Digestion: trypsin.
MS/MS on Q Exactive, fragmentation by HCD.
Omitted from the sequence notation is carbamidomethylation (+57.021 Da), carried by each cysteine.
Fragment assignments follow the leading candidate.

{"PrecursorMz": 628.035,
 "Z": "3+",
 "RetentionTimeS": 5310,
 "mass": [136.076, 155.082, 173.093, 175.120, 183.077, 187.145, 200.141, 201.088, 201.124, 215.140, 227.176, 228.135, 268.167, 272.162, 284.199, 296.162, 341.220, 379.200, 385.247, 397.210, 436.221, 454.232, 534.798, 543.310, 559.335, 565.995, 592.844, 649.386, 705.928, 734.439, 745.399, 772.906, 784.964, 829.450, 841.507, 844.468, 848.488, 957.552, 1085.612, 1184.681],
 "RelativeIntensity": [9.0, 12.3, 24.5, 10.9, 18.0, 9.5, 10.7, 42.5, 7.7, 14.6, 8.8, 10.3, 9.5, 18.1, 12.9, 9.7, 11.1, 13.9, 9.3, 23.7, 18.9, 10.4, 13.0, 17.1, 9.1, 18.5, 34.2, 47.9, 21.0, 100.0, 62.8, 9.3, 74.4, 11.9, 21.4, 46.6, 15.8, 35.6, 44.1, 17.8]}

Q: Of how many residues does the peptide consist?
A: 17 residues.

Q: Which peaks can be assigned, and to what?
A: y1 +R at 175.120; y4 +QQK at 559.335; y6 +GE at 745.399; y7 +V at 844.468; y8 +L at 957.552; y9 +Q at 1085.612; y9 2+ at 543.310; y10 +V at 1184.681; y10 2+ at 592.844; y11 2+ +L at 649.386; y12 2+ +L at 705.928; y13 2+ +G at 734.439; y14 2+ +T at 784.964; y15 2+ +L at 841.507; b2 +EA at 201.088; y9-NH3 2+ at 534.798; b2-H2O at 183.077; b3-H2O at 296.162; b4-H2O at 397.210; b5-H2O at 454.232; a2 at 173.093; LT-CO internal at 187.145; VQ-CO internal at 200.141; LT internal at 215.140; LL internal at 227.176; VQ internal at 228.135; LTG internal at 272.162; GLL internal at 284.199; LVQ internal at 341.220; LTGL internal at 385.247

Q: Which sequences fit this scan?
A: EALTGLLVQLVGEQQKR, 99%

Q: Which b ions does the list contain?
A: b2.

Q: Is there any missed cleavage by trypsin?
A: 1 missed: after K16.

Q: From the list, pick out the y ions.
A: y1, y4, y6, y7, y8, y9, y10, y11, y12, y13, y14 and y15.

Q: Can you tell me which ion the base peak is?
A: Peak at m/z 734.439, assigned y13 2+: the last 13 residues (GLLVQLVGEQQKR), charge 2+.